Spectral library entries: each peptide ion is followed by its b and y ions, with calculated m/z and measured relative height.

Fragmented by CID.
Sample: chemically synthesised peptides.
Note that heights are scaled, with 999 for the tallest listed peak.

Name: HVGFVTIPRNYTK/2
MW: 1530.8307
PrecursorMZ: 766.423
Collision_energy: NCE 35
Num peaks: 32
237.13 213 b2
248.16 13 y2
294.16 29 b3
321.17 4 b6^2+
411.22 12 y3
426.24 12 b8^2+
441.22 150 b4
446.26 11 y7^2+
504.29 20 b9^2+
525.27 38 y4
540.29 279 b5
546.31 16 y9^2+
561.31 9 b10^2+
641.34 103 b6
642.85 69 b11^2+
648.36 151 y11^2+
681.37 55 y5
693.37 233 b12^2+
697.89 385 y12^2+
754.42 282 b7
778.42 664 y6
851.48 7 b8
891.50 183 y7
992.55 539 y8
1007.58 22 b9
1091.62 277 y9
1121.62 23 b10
1238.69 110 y10
1284.68 25 b11
1295.71 999 y11
1385.73 29 b12
1394.78 81 y12

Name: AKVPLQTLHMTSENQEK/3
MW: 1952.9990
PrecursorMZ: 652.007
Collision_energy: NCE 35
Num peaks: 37
200.14 36 b2
255.18 2 b5^2+
276.16 6 y2
299.21 72 b3
319.21 1 b6^2+
324.15 2 y5^2+
396.26 3 b4
404.21 3 y3
418.19 10 y7^2+
426.27 4 b8^2+
494.80 21 b9^2+
509.34 3 b5
518.26 15 y4
552.24 29 y9^2+
560.32 29 b10^2+
610.84 15 b11^2+
637.40 16 b6
647.30 1 y5
659.31 3 y11^2+
718.88 10 b13^2+
723.34 11 y12^2+
734.33 19 y6
738.45 4 b7
775.90 20 b14^2+
828.41 999 y14^2+
835.38 23 y7
851.53 7 b8
877.94 450 y15^2+
904.45 20 b16^2+
941.99 3 y16^2+
966.42 18 y8
988.59 3 b9
1103.48 19 y9
1119.63 1 b10
1216.56 1 y10
1317.61 3 y11
1445.67 1 y12

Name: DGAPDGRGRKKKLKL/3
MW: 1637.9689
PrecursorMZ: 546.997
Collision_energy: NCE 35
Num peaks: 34
173.06 87 b2
187.14 3 y3^2+
244.09 139 b3
251.19 2 y4^2+
260.20 43 y2
315.24 2 y5^2+
335.15 2 b7^2+
341.15 20 b4
373.28 27 y3
379.29 9 y6^2+
441.71 43 b9^2+
456.17 44 b5
457.34 21 y7^2+
485.85 28 y8^2+
501.38 31 y4
505.76 48 b10^2+
513.19 21 b6
563.90 4 y9^2+
569.81 25 b11^2+
592.41 999 y10^2+
629.47 25 y5
633.85 240 b12^2+
649.92 202 y11^2+
669.30 8 b7
690.40 252 b13^2+
698.45 491 y12^2+
726.32 15 b8
733.97 35 y13^2+
754.44 123 b14^2+
757.57 41 y6
762.48 18 y14^2+
882.42 1 b9
970.69 1 y8
1298.84 1 y11

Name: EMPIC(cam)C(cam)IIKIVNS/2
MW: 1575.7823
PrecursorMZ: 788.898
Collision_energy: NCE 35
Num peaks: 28
220.09 4 y2
261.09 17 b2
319.16 61 y3
337.22 1 y6^2+
358.14 9 b3
393.76 2 y7^2+
432.25 50 y4
471.23 30 b4
560.34 194 y5
573.28 327 b9^2+
610.33 18 y10^2+
629.82 681 b10^2+
631.26 81 b5
658.86 846 y11^2+
673.42 94 y6
679.36 999 b11^2+
724.38 45 y12^2+
736.38 450 b12^2+
791.29 2 b6
904.37 77 b7
946.54 49 y8
1017.46 356 b8
1106.57 83 y9
1145.55 134 b9
1219.65 15 y10
1258.64 220 b10
1316.71 71 y11
1357.70 517 b11

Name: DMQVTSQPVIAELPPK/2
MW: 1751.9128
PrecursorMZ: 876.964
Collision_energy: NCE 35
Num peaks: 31
247.07 3 b2
341.22 219 y3
375.13 101 b3
454.30 47 y4
474.20 174 b4
482.30 5 y9^2+
546.33 2 y10^2+
575.25 149 b5
583.34 20 y5
640.37 4 y12^2+
654.38 150 y6
662.28 74 b6
689.90 7 y13^2+
753.93 151 y14^2+
767.47 39 y7
790.34 272 b7
819.45 21 y15^2+
866.53 10 y8
887.39 7 b8
963.59 999 y9
986.46 18 b9
1091.65 263 y10
1099.55 93 b10
1170.58 31 b11
1178.68 316 y11
1279.73 427 y12
1299.62 50 b12
1378.79 106 y13
1412.71 334 b13
1509.76 5 b14
1606.81 1 b15